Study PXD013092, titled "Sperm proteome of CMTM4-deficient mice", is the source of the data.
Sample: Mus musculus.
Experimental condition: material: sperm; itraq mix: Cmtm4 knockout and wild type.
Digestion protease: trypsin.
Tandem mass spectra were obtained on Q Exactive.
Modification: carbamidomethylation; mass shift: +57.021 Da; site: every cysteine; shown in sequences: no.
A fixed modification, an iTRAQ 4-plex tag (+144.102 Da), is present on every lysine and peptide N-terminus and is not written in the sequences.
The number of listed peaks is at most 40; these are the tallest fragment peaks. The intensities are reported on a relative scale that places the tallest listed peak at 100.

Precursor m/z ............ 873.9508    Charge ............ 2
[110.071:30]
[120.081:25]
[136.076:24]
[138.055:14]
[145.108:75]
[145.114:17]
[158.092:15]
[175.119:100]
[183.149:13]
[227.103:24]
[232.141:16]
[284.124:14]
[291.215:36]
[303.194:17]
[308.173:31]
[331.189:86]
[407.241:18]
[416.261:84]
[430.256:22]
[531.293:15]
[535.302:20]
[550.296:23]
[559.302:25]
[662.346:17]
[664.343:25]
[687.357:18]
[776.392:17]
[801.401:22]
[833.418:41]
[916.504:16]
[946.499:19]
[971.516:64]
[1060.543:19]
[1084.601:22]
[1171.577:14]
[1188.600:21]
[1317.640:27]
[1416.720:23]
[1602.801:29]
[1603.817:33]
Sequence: WVEQNLGPEFVER [firm]
Theoretical neutral mass: 1745.8859 Da
Explained intensity: 61%
Protein match: 5'(3')-deoxyribonucleotidase, cytosolic type (Nt5c, Q9JM14)
Taxon: Mus musculus
Neutral mass: 1745.887 Da
Order not shown by the fragments: P8-E9, F10-E12
Annotation:
| m/z | ion |
|---|---|
| 175.119 | y1 |
| 550.296 | y4 |
| 776.392 | y6 |
| 833.418 | y7 |
| 946.499 | y8 |
| 1060.543 | y9 |
| 1188.600 | y10 |
| 1317.640 | y11 |
| 1416.720 | y12 |
| 331.189 | b1 |
| 430.256 | b2 |
| 559.302 | b3 |
| 687.357 | b4 |
| 801.401 | b5 |
| 971.516 | b7 |
| 158.092 | y1-NH3 |
| 1171.577 | y10-NH3 |
| 303.194 | a1 |
| 227.103 | internal PE |
| 284.124 | internal GPE |
| 120.081 | immonium F |
| 145.108 | intact tag |